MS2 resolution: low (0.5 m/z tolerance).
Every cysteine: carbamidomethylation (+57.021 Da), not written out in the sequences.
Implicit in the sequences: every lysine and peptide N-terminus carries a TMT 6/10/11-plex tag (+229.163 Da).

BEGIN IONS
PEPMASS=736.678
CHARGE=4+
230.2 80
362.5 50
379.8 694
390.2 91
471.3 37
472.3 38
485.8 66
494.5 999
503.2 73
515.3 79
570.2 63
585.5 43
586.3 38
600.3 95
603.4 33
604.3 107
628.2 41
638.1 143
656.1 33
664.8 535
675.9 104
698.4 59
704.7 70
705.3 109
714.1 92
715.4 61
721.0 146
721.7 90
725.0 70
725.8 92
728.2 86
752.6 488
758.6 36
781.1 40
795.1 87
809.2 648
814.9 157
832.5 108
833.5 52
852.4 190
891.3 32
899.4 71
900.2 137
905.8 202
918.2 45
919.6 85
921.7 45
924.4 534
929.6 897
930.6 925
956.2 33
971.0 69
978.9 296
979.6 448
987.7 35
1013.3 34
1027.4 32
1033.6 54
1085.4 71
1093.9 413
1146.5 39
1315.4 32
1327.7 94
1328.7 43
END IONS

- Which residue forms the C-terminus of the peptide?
  Arginine (R)

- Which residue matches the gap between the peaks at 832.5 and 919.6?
  The observed gap, 87.1, agrees with the residue mass of serine (S), 87.0.

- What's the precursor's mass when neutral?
  Evaluating 4 × (m/z − 1.00728) gives 2942.683 Da.

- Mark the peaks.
  y(4)(2+) (379.8) | b(1) (390.2) | y(6)(2+) (494.5) | b(2) (503.2) | y(2)-17 (515.3) | y(11)(3+) (600.3) | b(3) (604.3) | y(12)(3+) (638.1) | y(9)(2+) (664.8) | y(13)(3+) (675.9) | b(4)-18 (715.4) | y(10)(2+) (721.0) | b(9)(2+) (752.6) | y(4) (758.6) | b(10)(2+) (809.2) | y(17)(3+) (814.9) | b(5) (832.5) | b(5) 13C (833.5) | y(18)(3+) (852.4) | y(11)(2+) (899.4) | b(6) (919.6) | b(12)(2+) (921.7) | y(12)(2+) (956.2) | b(13)(2+) (978.9) | y(6) (987.7) | y(13)(2+) (1013.3) | b(7) (1033.6) | b(15)(2+) (1093.9) | b(8) (1146.5) | y(9) (1327.7) | y(9) 13C (1328.7)

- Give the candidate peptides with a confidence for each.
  {"CLTEVSNLKIPQDNDLIKR": 0.99}

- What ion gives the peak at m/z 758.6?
  The identity of the m/z 758.6 peak is y(4): the last 4 residues (LIKR), charge 1+.

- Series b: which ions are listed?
  b1, b2, b3, b5, b6, b7, b8, b9, b10, b12, b13 and b15.

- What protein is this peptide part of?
  Exportin-1 (CRM1, P30822), residues 255 to 273.